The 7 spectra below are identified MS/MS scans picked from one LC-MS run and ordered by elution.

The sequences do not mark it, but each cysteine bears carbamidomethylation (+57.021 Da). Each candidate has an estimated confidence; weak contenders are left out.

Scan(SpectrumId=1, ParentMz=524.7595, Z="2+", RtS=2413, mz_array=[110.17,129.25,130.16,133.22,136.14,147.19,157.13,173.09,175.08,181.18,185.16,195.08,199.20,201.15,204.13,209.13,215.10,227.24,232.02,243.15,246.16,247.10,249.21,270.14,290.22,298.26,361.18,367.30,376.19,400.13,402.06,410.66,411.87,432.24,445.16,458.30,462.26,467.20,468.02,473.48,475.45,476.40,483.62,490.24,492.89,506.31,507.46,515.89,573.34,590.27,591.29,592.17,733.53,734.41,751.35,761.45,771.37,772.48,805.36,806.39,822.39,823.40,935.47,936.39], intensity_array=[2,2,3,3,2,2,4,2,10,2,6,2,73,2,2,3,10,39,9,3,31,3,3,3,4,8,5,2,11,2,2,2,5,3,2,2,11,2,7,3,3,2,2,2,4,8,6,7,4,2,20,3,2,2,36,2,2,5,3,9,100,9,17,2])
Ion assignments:
y1	175.08
y2	246.16
y3	361.18
y4	462.26
y4^2+	232.02
y5	591.29
y6	751.35
y6^2+	376.19
y7	822.39
y8	935.47
b2	227.24
b3	298.26
b4	458.30
y1-H2O	157.13
y4-NH3	445.16
y5-H2O	573.34
y7-NH3	805.36
b2-H2O	209.13
a2	199.20
precursor-H2O^2+	515.89
y5 M+1	592.17
y7 M+1	823.40
y8 M+1	936.39
Candidate sequences: {"LLACETDAR": 0.99}

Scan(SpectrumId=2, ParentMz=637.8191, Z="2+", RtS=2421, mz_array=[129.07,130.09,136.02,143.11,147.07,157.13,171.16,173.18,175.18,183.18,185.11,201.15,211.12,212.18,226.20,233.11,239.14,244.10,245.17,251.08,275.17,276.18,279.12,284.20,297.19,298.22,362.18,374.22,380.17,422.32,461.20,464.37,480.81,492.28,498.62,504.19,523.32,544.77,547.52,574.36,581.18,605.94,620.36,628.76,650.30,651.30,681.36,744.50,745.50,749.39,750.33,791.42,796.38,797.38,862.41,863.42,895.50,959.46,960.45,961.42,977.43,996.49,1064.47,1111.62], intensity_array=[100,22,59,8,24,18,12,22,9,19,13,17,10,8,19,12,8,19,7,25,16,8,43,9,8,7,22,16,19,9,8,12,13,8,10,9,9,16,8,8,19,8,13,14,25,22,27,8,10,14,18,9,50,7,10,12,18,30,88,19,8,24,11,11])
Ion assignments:
y1	147.07
y2	275.17
y3	422.32
y4	523.32
y6	681.36
y7	796.38
y8	895.50
y9	996.49
y10	1111.62
b2	279.12
b3	380.17
y1-H2O	129.07
y10-H2O^2+	547.52
b3-H2O	362.18
b4-H2O	461.20
a2	251.08
precursor-H2O^2+	628.76
y7 M+1	797.38
Candidate sequences: {"YDTVDGTTFKK": 0.99}

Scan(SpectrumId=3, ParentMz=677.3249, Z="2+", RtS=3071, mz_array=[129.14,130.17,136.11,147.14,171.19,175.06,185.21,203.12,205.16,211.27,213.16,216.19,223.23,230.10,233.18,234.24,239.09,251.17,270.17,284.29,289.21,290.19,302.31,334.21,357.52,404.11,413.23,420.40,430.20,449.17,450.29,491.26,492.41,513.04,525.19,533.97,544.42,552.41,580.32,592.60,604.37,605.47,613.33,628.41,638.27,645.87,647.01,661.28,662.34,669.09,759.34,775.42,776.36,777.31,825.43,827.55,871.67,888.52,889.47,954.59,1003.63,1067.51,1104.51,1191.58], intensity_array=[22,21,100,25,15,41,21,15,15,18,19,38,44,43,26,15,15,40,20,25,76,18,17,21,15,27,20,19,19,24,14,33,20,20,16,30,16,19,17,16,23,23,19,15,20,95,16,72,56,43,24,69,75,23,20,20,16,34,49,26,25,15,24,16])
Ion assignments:
y1	175.06
y2	289.21
y3	404.11
y4	491.26
y5	604.37
y6	661.28
y7	775.42
y8	888.52
y10^2+	552.41
b2	251.17
b2-H2O	233.18
b3-H2O	334.21
b4-NH3	449.17
a2	223.23
Candidate sequences: {"YSTNLNGLSDNR": 0.99}

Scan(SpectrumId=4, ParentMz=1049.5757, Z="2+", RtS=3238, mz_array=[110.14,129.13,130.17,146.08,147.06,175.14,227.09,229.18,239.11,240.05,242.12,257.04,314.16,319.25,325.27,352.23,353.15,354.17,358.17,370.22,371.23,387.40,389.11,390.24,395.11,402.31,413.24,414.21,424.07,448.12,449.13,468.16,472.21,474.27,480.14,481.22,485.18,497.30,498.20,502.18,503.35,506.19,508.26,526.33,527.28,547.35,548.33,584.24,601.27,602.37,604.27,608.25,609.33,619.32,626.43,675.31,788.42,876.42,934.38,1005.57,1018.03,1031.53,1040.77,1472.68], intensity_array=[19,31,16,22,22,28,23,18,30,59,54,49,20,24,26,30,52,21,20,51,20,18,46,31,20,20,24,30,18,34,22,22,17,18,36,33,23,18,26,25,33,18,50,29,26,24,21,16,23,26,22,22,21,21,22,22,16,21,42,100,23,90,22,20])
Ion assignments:
y4	402.31
y10	1005.57
y10^2+	503.35
y14	1472.68
b2	257.04
b3	370.22
b4	498.20
b5	626.43
y1-H2O	129.13
y3-NH3	314.16
y5-H2O	497.30
b2-H2O	239.11
b2-NH3	240.05
b3-H2O	352.23
b3-NH3	353.15
b4-H2O	480.14
b5-H2O	608.25
a2	229.18
precursor-H2O^2+	1040.77
immonium H	110.14
Candidate sequences: {"QQLQQPEIQPNAAHLALAK": 0.90}

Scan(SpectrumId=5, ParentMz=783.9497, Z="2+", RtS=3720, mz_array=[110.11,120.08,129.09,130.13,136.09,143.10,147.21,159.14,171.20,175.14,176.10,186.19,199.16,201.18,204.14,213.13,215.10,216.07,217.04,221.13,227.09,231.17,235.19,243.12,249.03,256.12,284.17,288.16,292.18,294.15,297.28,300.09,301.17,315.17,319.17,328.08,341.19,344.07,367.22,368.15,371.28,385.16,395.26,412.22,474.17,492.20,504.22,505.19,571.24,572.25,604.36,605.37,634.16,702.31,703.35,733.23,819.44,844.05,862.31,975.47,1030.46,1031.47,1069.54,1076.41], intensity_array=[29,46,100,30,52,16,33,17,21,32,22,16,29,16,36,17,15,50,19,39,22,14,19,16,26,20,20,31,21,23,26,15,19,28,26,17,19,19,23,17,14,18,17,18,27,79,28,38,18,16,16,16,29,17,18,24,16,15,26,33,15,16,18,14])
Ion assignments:
y1	147.21
y2	294.15
y3	395.26
y4	492.20
y5	605.37
y7	819.44
y9	975.47
b2	216.07
b3	315.17
y1-H2O	129.09
b2-NH3	199.16
b4-NH3	412.22
immonium F	120.08
immonium Y	136.09
Candidate sequences: {"SKVNYGVTLLPTFK": 0.99}

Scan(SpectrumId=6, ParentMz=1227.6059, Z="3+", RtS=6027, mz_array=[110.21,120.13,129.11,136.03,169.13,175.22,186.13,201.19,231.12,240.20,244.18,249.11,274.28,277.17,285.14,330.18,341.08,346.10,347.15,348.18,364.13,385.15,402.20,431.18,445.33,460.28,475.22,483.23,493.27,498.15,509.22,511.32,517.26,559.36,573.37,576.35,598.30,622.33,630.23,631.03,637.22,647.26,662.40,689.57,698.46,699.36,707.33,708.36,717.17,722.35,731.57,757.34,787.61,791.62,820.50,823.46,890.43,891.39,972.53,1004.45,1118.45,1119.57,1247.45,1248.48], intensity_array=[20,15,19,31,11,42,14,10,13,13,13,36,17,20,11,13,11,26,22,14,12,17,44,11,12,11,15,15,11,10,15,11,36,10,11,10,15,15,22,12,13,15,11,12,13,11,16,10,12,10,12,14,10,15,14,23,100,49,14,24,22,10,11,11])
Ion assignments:
y1	175.22
y2	274.28
y3	402.20
y4	517.26
y5	630.23
y7	890.43
y8	1004.45
y9	1118.45
y10	1247.45
b2	277.17
b3	364.13
b4	511.32
y3-NH3	385.15
b3-H2O	346.10
b4-H2O	493.27
b6-H2O	707.33
b7-H2O	820.50
a2	249.11
immonium F	120.13
immonium Y	136.03
y5 M+1	631.03
y7 M+1	891.39
y9 M+1	1119.57
Candidate sequences: {"YLSFLTLKPTM[Oxidation]YIANVNEDGFENNPYLDQVR": 0.90}

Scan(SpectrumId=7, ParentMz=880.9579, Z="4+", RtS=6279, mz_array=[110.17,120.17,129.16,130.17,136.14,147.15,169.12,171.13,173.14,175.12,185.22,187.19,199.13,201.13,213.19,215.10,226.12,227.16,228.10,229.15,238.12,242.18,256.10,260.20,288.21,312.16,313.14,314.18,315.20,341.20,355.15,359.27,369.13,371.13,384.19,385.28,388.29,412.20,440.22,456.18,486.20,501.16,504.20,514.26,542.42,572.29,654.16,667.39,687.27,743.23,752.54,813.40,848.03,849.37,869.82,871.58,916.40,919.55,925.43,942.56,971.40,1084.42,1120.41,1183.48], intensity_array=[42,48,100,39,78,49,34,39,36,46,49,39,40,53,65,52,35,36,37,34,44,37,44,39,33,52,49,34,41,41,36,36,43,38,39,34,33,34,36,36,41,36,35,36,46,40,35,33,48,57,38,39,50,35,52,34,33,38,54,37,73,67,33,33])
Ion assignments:
y1	147.15
y2	260.20
y3	359.27
y16^2+	869.82
y17^2+	919.55
y21^2+	1120.41
b2	228.10
b7	743.23
b9	971.40
b9^2+	486.20
b10	1084.42
b11	1183.48
y3-H2O	341.20
immonium Y	136.14
Candidate sequences: {"KVANDQSIDLVVDANTVAYNSSDVKDITADVLK": 0.90}

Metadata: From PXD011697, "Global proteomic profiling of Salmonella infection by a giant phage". Organism of origin: Salmonella phage SPN3US. Sample conditions: material: cells; medium: M9CA medium with glucose. The proteins had been digested by trypsin. The instrument was Orbitrap Fusion Lumos. Fragment masses are of low resolution, good to about 0.5 m/z.